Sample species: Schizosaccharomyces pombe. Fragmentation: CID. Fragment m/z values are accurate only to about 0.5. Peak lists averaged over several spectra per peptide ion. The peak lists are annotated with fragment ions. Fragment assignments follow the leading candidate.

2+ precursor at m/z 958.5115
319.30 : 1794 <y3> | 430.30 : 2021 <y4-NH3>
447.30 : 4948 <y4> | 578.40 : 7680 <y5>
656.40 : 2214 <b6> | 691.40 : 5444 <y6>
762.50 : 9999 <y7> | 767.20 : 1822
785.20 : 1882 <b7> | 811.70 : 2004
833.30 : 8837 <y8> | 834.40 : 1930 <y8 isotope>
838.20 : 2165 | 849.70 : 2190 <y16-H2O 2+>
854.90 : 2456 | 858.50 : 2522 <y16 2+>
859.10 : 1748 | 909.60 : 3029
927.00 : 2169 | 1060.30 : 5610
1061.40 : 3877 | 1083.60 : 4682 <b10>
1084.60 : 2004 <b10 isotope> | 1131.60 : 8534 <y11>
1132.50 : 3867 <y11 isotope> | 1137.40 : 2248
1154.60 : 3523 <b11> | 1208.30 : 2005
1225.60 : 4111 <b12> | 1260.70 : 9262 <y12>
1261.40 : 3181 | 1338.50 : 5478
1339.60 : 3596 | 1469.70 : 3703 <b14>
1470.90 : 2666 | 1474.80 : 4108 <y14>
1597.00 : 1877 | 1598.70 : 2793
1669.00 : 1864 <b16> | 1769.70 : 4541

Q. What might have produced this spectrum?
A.
1. TVLQDVEANIAALMQATK, 99%

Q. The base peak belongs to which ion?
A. m/z 762.50 = y7; the last 7 residues (ALMQATK), charge 1+.

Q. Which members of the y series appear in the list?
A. y3, y4, y5, y6, y7, y8, y11, y12, y14 and y16.